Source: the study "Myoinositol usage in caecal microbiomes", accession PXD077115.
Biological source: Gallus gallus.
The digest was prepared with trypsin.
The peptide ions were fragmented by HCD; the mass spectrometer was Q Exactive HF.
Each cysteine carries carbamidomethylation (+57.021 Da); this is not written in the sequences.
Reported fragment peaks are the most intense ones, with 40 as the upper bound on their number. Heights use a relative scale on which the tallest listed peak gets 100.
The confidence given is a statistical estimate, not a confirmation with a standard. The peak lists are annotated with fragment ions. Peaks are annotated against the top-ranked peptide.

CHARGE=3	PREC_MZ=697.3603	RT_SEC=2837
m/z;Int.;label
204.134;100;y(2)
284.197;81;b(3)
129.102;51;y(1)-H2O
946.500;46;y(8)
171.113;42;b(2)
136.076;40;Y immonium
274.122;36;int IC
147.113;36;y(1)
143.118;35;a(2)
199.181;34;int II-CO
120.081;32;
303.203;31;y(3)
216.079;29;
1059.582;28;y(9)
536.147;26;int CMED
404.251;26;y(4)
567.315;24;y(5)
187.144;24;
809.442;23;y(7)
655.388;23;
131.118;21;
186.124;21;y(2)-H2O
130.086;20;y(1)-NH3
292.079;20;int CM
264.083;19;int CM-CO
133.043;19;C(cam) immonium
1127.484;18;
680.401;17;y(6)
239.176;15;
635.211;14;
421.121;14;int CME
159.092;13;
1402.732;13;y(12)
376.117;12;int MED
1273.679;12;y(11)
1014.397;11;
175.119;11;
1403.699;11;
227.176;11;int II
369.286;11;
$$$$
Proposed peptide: LGIICMEDVIHEIYTVGK, confident
PTMs: only the fixed ones
Precursor error: +0.1 ppm
Matched intensity: 78%
Measured neutral mass: 2089.059 Da